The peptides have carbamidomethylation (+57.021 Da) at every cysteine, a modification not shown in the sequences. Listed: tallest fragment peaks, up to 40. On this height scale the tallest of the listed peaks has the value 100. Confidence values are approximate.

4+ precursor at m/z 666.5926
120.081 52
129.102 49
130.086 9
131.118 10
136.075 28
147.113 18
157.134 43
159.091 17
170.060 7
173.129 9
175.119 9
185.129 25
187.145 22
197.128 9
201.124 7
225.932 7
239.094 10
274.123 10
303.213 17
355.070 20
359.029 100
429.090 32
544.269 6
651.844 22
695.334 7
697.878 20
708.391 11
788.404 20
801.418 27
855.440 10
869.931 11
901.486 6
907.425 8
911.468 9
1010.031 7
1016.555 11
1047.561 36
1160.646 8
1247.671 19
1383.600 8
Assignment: ICEDKPVLADQFSIFVTRPNGEK [90%]
Molecular formula: C118H187N31O37S
Theoretical neutral mass: 2662.3425 Da
Cleavages seen: 9 of 22
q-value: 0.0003
Protein match: Non-lysosomal glucosylceramidase (LOC101261555, A0A3Q7ERA4)
Species: Solanum lycopersicum
Order not shown by the fragments: I1-C2, E3-V7, L8-Q11, F15-V16, T17-R18, P19-E22
Assigned peaks:
120.081	F immonium
129.102	y1-H2O
130.086	y1-NH3
147.113	y1
274.123	b2
544.269	y5
697.878	y12++
801.418	y7
911.468	y16++
1047.561	y9
1160.646	y10
1247.671	y11

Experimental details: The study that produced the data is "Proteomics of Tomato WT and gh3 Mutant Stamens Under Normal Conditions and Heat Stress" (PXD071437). The sample under study is from Solanum lycopersicum. The sample: strain: Micro-Tom; material: stamens from 10 mm floral buds. Proteins were cut into peptides with trypsin. Run on Q Exactive.